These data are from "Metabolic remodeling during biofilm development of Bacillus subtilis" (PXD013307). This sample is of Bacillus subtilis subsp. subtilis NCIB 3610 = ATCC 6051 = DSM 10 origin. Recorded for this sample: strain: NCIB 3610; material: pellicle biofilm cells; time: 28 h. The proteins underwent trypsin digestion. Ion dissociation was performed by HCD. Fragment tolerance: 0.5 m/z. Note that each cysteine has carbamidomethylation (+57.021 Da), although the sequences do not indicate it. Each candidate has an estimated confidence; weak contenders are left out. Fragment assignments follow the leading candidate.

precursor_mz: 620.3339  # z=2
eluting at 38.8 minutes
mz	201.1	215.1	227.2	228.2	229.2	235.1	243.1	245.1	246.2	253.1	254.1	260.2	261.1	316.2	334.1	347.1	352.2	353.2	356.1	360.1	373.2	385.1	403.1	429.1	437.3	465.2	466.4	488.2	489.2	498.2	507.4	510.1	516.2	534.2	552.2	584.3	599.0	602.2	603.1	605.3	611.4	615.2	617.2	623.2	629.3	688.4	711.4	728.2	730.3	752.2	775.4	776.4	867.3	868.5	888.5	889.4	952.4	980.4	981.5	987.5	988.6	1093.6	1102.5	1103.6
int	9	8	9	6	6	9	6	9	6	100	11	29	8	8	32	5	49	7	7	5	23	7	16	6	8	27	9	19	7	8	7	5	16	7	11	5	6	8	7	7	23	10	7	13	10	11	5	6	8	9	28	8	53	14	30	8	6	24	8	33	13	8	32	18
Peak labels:
- 253.1: b2
- 867.3: b8
- 352.2: b3
- 987.5: y9
- 334.1: b3-H2O
- 1102.5: y10
- 888.5: y8
- 260.2: y2
- 775.4: y7
- 465.2: b4
- 980.4: b9
- 611.4: p-H2O++
- 373.2: y3
- 488.2: y4
- 1103.6: y10 isotope
- 868.5: b8 isotope
- 988.6: y9 isotope
- 623.2: b6
- 552.2: b5
- 688.4: y6
- 235.1: b2-H2O
- 752.2: b7
- 437.3: a4
- 776.4: y7 isotope
- 981.5: b9 isotope
- 1093.6: b10
- 889.4: y8 isotope
- 534.2: b5-H2O
- 353.2: b3 isotope
- 617.2: y5
- 356.1: y3-NH3
- 605.3: b6-H2O
- 489.2: y4 isotope
- 243.1: y2-NH3
- 952.4: a9
Putative peptide: HDVISAEDLLK
Conf.: confident, 99%
Alternative assignments: none
Mods: none
Monoisotopic mass: 1238.6507 Da
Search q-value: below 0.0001
Organism: Bacillus subtilis
Observed mass: 1238.653 Da
Residues whose order the peaks leave open: none